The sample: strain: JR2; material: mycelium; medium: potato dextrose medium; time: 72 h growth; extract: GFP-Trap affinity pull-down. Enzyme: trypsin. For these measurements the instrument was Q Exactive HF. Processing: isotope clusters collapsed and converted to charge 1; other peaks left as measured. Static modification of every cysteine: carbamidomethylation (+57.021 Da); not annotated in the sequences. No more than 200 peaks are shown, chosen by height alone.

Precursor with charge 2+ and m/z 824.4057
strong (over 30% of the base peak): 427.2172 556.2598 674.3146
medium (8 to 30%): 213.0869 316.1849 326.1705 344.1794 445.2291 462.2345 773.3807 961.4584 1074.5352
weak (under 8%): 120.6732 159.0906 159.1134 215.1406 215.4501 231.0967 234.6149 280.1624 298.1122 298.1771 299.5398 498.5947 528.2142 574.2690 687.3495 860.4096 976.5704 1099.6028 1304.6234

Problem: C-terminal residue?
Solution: K, that is, lysine.

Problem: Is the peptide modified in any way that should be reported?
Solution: Yes, modified as follows: acetylation on the N-terminus.

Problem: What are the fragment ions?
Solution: 462.23 (y3+), 674.31 (y5+), 773.38 (y6+), 860.41 (y7+), 961.46 (y8+), 1074.54 (y9+), 1304.62 (y11+), 231.10 (b2+), 344.18 (b3+), 445.23 (b4+), 574.27 (b5+), 687.35 (b6+), 213.09 (b2-H2O+), 326.17 (b3-H2O+), 427.22 (b4-H2O+), 556.26 (b5-H2O+), 316.18 (a3+), 159.09 (immonium W)

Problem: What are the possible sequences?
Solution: [Acetyl]-STITEITSVPDWEK
Posterior probability: 99%

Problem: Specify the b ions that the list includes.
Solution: b2, b3, b4, b5 and b6.

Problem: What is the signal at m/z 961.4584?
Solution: m/z 961.4584 represents y8+, namely the last 8 residues (TSVPDWEK), charge 1+.

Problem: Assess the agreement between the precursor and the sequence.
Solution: Error -4.3 ppm vs. calculated m/z 824.4092.

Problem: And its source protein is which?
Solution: Thioredoxin domain-containing protein (VDGE_04402, A0A444S3H9), residues 2 to 15 (shared; other genes: 1).